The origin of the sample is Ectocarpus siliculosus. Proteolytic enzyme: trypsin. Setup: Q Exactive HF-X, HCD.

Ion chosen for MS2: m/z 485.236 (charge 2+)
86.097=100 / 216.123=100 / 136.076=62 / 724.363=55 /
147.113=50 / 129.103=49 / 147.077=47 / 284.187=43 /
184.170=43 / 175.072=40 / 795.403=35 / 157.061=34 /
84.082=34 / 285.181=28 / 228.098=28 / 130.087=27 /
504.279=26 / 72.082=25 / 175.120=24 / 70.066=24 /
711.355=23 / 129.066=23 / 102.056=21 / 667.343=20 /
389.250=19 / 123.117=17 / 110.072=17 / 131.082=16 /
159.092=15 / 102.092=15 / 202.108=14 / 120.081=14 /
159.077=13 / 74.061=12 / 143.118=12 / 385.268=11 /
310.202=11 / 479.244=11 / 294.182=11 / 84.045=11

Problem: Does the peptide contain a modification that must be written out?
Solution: Modifications to report: none.

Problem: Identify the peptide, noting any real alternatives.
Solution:
1. SSAGYDLTR, very strong, 99%

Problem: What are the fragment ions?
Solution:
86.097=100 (immonium L/I) / 216.123=100 (?) / 136.076=62 (immonium Y) / 724.363=55 (y6) /
147.113=50 (?) / 129.103=49 (?) / 147.077=47 (a2) / 284.187=43 (?) /
184.170=43 (?) / 175.072=40 (b2) / 795.403=35 (y7) / 157.061=34 (b2-H2O) /
84.082=34 (?) / 285.181=28 (?) / 228.098=28 (b3-H2O) / 130.087=27 (?) /
504.279=26 (y4) / 72.082=25 (?) / 175.120=24 (y1) / 70.066=24 (?) /
711.355=23 (?) / 129.066=23 (AG internal) / 102.056=21 (?) / 667.343=20 (y5) /
389.250=19 (y3) / 123.117=17 (?) / 110.072=17 (?) / 131.082=16 (SA-CO internal) /
159.092=15 (?) / 102.092=15 (?) / 202.108=14 (?) / 120.081=14 (?) /
159.077=13 (SA internal) / 74.061=12 (immonium T) / 143.118=12 (?) / 385.268=11 (?) /
310.202=11 (?) / 479.244=11 (?) / 294.182=11 (?) / 84.045=11 (?)

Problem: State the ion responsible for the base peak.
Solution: The peak at m/z 86.097 is the ion immonium L/I, which here means the immonium ion of leucine or isoleucine.

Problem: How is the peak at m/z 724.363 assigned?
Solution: m/z 724.363 = y6; the last 6 residues (GYDLTR), charge 1+.